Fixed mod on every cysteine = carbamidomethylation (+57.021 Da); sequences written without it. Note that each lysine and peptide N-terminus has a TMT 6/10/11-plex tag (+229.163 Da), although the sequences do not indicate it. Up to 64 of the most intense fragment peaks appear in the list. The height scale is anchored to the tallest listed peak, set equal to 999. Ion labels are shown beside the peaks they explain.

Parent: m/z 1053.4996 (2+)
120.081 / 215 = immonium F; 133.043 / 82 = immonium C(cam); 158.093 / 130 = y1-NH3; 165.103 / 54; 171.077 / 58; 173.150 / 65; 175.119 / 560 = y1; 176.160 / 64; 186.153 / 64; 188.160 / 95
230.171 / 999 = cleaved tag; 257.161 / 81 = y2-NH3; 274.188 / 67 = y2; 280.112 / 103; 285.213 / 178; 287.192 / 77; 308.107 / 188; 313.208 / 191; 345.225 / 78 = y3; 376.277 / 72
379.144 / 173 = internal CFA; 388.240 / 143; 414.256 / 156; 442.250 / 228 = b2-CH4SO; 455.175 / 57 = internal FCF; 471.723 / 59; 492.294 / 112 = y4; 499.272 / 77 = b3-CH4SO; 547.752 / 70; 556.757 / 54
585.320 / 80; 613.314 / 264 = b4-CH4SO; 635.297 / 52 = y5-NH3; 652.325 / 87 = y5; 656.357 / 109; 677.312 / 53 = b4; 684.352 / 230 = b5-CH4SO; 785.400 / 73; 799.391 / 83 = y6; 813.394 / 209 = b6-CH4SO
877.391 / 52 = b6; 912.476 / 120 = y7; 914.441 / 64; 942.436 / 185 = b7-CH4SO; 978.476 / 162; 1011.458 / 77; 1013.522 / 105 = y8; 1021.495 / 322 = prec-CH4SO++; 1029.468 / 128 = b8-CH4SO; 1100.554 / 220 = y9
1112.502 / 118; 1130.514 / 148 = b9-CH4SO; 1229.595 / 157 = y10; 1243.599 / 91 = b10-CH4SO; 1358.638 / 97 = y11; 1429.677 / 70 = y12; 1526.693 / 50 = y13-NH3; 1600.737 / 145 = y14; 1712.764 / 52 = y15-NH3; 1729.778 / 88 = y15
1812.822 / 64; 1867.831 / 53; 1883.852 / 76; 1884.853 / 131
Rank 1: M(ox)EGNAEESTLFCFAVR
Posterior probability: 99%
Calculated monoisotopic mass: 2104.9761 Da
Intensity explained: 69%
Bonds covered: 14 of 15
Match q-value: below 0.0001
Measured neutral mass: 2104.985 Da
Stretches of unproven order: G3-N4

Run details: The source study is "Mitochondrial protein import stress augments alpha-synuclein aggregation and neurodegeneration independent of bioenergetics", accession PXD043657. The sample material stems from Mus musculus. Sample details: material: spinal cord, Triton X-100 insoluble fraction; extract: 0.5% Triton X-100 insoluble fraction. The digestion used trypsin. The mass spectrometer was Orbitrap Fusion Lumos.